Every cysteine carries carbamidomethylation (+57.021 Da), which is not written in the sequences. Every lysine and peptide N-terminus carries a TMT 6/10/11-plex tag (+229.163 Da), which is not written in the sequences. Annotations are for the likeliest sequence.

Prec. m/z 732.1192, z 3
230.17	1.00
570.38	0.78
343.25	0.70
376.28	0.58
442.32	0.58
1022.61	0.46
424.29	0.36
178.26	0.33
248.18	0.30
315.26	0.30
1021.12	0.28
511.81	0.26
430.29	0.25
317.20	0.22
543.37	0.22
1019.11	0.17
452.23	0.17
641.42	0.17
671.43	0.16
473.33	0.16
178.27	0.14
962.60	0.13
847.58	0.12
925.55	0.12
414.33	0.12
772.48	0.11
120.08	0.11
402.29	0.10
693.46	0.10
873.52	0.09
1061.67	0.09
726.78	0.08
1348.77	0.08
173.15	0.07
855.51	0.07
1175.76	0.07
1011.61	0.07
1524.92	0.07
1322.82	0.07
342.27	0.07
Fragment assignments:
120.08,immonium F
230.17,cleaved tag
317.20,b1+
376.28,y1+
402.29,a2+
424.29,y3++
430.29,b2+
543.37,b3+
671.43,b4+
772.48,b5+
847.58,y3+
855.51,b6-H2O+
873.52,b6+
962.60,y4+
1061.67,y5+
Peptide candidates:
- SLLQTTFLVDNKK | 0.99
Mods: only the fixed ones; Molecular formula: C92[13C]12H175N20[15N]3O27; Precursor mass error: +0.7 ppm; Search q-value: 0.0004; Order not fixed by the main ion series: F7-L8, N11-K12

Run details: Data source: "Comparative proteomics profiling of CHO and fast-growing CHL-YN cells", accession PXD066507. Species of origin: Cricetulus griseus. Cleavage enzyme: trypsin. Fragmentation by HCD; spectra measured on Orbitrap Fusion Lumos.